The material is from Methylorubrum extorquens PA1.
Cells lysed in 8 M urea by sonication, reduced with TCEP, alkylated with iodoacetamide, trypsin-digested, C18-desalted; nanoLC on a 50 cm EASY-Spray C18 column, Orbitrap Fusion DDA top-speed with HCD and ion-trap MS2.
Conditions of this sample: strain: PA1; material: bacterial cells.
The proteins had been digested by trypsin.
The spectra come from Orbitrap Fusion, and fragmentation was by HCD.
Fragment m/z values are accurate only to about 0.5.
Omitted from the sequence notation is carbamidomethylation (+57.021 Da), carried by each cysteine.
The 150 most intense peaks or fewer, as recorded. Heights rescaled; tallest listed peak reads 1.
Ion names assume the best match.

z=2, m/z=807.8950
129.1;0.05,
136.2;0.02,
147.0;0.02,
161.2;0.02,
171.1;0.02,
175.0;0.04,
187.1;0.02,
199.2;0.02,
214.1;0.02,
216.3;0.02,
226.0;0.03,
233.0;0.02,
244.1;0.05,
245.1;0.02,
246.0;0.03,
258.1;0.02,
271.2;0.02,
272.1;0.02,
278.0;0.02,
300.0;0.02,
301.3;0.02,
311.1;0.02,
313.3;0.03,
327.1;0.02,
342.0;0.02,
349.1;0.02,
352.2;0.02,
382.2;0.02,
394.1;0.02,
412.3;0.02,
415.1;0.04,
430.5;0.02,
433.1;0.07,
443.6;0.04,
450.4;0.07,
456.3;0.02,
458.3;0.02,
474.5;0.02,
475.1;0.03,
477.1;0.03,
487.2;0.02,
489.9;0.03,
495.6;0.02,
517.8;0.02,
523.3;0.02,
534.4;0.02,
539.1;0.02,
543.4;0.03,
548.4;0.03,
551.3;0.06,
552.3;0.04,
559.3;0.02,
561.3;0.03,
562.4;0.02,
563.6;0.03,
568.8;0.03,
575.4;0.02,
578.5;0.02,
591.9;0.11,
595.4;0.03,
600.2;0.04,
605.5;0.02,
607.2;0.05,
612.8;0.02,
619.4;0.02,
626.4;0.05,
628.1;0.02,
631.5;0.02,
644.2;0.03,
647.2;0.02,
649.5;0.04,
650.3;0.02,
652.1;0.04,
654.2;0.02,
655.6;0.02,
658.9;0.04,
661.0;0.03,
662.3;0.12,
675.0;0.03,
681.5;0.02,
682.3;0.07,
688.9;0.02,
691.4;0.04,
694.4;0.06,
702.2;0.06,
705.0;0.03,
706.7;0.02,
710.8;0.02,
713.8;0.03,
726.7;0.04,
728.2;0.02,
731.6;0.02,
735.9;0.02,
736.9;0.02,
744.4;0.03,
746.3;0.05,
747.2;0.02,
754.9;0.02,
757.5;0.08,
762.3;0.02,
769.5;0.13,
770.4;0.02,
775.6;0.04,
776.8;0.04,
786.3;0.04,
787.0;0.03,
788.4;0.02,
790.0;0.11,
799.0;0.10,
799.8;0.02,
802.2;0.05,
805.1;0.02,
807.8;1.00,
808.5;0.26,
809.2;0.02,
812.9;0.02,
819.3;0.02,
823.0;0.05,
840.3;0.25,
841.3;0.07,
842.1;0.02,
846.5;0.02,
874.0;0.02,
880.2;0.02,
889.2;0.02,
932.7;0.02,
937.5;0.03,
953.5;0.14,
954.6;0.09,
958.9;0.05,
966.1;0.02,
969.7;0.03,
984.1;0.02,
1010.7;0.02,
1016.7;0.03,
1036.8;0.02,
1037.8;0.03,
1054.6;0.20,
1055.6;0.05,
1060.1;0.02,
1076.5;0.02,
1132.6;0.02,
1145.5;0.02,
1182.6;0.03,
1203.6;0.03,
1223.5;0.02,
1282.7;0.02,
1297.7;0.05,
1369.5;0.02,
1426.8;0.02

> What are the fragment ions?
m/z 175.0: y1 +R
m/z 246.0: y2 +A
m/z 450.4: y4 +GF
m/z 551.3: y5 +T
m/z 682.3: y6 +M
m/z 769.5: y7 +S
m/z 840.3: y8 +A
m/z 953.5: y9 +I
m/z 1054.6: y10 +T
m/z 1182.6: y11 +K
m/z 591.9: y11(2+)
m/z 1297.7: y12 +D
m/z 649.5: y12(2+)
m/z 1426.8: y13 +E
m/z 757.5: y14(2+) +S
m/z 433.1: b4
m/z 561.3: b5 +K
m/z 662.3: b6 +T
m/z 775.6: b7 +I
m/z 846.5: b8 +A
m/z 1369.5: b13
m/z 171.1: b2-H2O
m/z 543.4: b5-H2O
m/z 644.2: b6-H2O
m/z 161.2: a2
m/z 799.0: precursor-H2O(2+)
m/z 562.4: b5 M+1
m/z 770.4: y7 M+1
m/z 841.3: y8 M+1
m/z 954.6: y9 M+1
m/z 1055.6: y10 M+1

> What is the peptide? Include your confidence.
#1 TSEDKTIASMTGFAR: 0.99

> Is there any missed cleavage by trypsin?
Missed cleavage count: 1; located after K5.

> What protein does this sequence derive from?
YicC family protein (TK0001_3933, A0A2N9AT65), residues 9 to 23.

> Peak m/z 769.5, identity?
The peak at m/z 769.5 is assigned to y7, which represents the last 7 residues (SMTGFAR), charge 1+.